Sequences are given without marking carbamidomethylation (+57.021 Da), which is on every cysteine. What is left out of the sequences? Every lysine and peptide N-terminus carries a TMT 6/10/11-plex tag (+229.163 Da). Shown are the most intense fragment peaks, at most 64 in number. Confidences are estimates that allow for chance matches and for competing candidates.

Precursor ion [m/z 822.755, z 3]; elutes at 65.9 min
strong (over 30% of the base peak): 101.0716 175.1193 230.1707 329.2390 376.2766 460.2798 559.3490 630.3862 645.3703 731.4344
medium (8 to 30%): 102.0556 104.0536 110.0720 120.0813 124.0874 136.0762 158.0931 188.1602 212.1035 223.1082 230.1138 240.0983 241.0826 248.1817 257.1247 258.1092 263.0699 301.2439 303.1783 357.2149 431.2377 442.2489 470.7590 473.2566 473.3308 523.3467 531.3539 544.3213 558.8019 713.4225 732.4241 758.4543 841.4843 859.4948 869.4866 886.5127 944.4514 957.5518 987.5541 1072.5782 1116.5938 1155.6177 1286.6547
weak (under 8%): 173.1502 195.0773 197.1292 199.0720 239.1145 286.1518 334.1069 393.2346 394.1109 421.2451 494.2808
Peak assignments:
175.1193 → y1
303.1783 → y2
431.2377 → y3
544.3213 → y4
645.3703 → y5
758.4543 → y6
886.5127 → y7
957.5518 → y8
1072.5782 → y9
329.2390 → b1
460.2798 → b2
559.3490 → b3
630.3862 → b4
731.4344 → b5
859.4948 → b6
987.5541 → b7
1116.5938 → b8
158.0931 → y1-NH3
286.1518 → y2-NH3
869.4866 → y7-NH3
1155.6177 → y10-CH4SO
1286.6547 → y11-CH4SO
713.4225 → b5-H2O
841.4843 → b6-H2O
301.2439 → a1
531.3539 → a3
212.1035 → internal-TQ-H2O
230.1138 → internal-TQ
240.0983 → internal-QE-H2O
257.1247 → internal-QQ
258.1092 → internal-QE
263.0699 → internal-M(+15.99)D
334.1069 → internal-M(+15.99)DA
394.1109 → internal-MM(+15.99)D
101.0716 → imm. Q
102.0556 → imm. E
104.0536 → imm. M
230.1707 → cleaved tag
Top candidate: VMVATQQEMM(+15.99)DAQLTLQQR
Probability: 0.55
Could also be: VMVATQQEM(+15.99)MDAQLTLQQR, 0.40
Observed mass: 2465.243 Da

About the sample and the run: The sample is from Mus musculus. Gastrocnemius or tibialis anterior lysed in SDC, trypsin digested, TMT 10-plex labeled, high-pH fractionated into 12 fractions; nanoLC (EASY-nLC 1000, C18, 90 min gradient) on Q Exactive HF, HCD. Conditions of this sample: material: skeletal muscle. Proteins were digested with trypsin. Instrument: Q Exactive HF.